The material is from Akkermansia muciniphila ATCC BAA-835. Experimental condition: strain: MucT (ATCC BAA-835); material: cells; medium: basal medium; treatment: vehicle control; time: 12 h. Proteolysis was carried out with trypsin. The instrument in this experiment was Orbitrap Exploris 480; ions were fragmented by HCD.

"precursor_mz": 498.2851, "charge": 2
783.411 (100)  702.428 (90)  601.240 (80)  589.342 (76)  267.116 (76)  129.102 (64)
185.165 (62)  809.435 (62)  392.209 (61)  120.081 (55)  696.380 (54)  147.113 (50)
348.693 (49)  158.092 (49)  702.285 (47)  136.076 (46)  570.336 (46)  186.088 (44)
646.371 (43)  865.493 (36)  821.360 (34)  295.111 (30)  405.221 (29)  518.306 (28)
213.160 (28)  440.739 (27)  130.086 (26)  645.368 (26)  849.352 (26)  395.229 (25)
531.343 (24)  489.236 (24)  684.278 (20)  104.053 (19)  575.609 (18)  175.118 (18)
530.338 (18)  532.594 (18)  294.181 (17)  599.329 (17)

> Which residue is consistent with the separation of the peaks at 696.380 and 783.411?
The step is 87.031; serine (S) has residue mass 87.032 and matches it.

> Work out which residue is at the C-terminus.
R = arginine.

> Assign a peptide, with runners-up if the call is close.
VISPSHSIR
Est. probability: 0.99

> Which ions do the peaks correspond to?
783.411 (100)[y7]  702.428 (90)[unassigned]  601.240 (80)[unassigned]  589.342 (76)[unassigned]  267.116 (76)[unassigned]  129.102 (64)[unassigned]
185.165 (62)[a2]  809.435 (62)[unassigned]  392.209 (61)[y7 2+]  120.081 (55)[unassigned]  696.380 (54)[y6]  147.113 (50)[unassigned]
348.693 (49)[y6 2+]  158.092 (49)[y1-NH3]  702.285 (47)[unassigned]  136.076 (46)[unassigned]  570.336 (46)[unassigned]  186.088 (44)[unassigned]
646.371 (43)[unassigned]  865.493 (36)[unassigned]  821.360 (34)[unassigned]  295.111 (30)[unassigned]  405.221 (29)[unassigned]  518.306 (28)[unassigned]
213.160 (28)[b2]  440.739 (27)[unassigned]  130.086 (26)[unassigned]  645.368 (26)[unassigned]  849.352 (26)[unassigned]  395.229 (25)[unassigned]
531.343 (24)[unassigned]  489.236 (24)[unassigned]  684.278 (20)[unassigned]  104.053 (19)[unassigned]  575.609 (18)[unassigned]  175.118 (18)[y1]
530.338 (18)[unassigned]  532.594 (18)[unassigned]  294.181 (17)[unassigned]  599.329 (17)[y5]
Probable co-eluting peptide: RCEPDTFK, charge 2, m/z 498.23; its peaks: y1 147.113, y2 294.181, y3 395.229, b5 601.240, b6 702.285, b7 849.352